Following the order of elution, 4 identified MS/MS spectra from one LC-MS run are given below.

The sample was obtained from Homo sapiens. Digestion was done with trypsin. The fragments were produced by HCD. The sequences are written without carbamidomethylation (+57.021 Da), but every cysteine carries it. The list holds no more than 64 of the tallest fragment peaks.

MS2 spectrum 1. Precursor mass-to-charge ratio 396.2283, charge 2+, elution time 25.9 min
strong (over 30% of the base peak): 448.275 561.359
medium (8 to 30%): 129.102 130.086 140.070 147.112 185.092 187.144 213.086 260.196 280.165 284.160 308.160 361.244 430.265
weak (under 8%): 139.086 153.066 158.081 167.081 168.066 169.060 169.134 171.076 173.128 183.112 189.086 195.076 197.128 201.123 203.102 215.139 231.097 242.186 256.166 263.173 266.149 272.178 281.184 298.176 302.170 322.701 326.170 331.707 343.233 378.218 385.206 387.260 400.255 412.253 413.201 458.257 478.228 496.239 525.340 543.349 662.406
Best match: ETLSTIK (prob. 99%)
Labelled peaks: y1-H2O 129.10 | y1-NH3 130.09 | y1 147.11 | int. ST-H2O 171.08 | int. LS-CO 173.13 | int. LS-H2O 183.11 | int. TL-CO 187.14 | int. ST 189.09 | int. TL-H2O 197.13 | int. LS 201.12 | a2 203.10 | b2-H2O 213.09 | int. TL 215.14 | b2 231.10 | y2-H2O 242.19 | y2 260.20 | y5-H2O^2+ 272.18 | y5^2+ 281.18 | int. TLS-H2O 284.16 | int. TLS 302.17 | y6-H2O^2+ 322.70 | b3-H2O 326.17 | y6^2+ 331.71 | y3-H2O 343.23 | y3 361.24 | b4-H2O 413.20 | y4-H2O 430.27 | y4 448.28 | y5-H2O 543.35 | y5 561.36 | y6 662.41

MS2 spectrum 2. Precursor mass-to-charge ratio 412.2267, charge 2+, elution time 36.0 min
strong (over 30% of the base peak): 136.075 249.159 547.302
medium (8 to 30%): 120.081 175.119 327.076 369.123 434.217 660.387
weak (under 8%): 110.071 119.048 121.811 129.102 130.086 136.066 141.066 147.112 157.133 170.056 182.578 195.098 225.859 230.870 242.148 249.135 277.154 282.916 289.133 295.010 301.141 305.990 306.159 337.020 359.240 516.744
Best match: YILQMR (prob. 99%)
Labelled peaks: Imm-Y 136.08 | y1 175.12 | int. LQ 242.15 | a2 249.16 | b2 277.15 | y2-NH3 289.13 | y2 306.16 | y3 434.22 | y4 547.30 | y5 660.39

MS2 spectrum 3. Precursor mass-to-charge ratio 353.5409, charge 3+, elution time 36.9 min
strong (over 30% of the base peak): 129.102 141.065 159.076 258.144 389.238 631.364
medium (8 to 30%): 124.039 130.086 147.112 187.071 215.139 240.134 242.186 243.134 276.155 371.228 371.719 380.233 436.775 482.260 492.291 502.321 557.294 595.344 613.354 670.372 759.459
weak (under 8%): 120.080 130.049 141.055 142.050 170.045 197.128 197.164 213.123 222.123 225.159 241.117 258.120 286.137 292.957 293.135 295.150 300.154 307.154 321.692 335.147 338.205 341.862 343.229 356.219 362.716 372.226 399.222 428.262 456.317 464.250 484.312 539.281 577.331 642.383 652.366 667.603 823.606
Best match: GELKELLEK (prob. 99%)
Labelled peaks: y1-H2O 129.10 | y1-NH3 130.09 | y1 147.11 | a2 159.08 | b2 187.07 | int. EL-CO 215.14 | int. LK 242.19 | int. EL 243.13 | y2-H2O 258.14 | y2 276.16 | b3 300.15 | int. ELL-H2O 338.21 | int. ELL 356.22 | y3-H2O 371.23 | y6-NH3^2+ 371.72 | y6^2+ 380.23 | y3 389.24 | y7-NH3^2+ 428.26 | y7^2+ 436.78 | y4-H2O 484.31 | y8-H2O^2+ 492.29 | y4 502.32 | b5-H2O 539.28 | b5 557.29 | y5-H2O 613.35 | y5 631.36 | a6 642.38 | b6-H2O 652.37 | b6 670.37 | y6 759.46

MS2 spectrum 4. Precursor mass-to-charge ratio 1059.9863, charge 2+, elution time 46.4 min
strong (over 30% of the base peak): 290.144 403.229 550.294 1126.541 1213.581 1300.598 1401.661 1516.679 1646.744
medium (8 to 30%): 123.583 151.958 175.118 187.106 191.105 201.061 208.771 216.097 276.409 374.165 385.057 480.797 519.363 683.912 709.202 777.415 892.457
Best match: VSSQAEDTSSSFDNLFIDR as its M+1 isotope (prob. 90%)
Labelled peaks: y1 175.12 | b2 187.11 | int. SQ 216.10 | y2 290.14 | int. SSQA 374.17 | y3 403.23 | y4 550.29 | y6 777.42 | y7 892.46 | y9 1126.54 | y10 1213.58 | y11 1300.60 | y12 1401.66 | y13 1516.68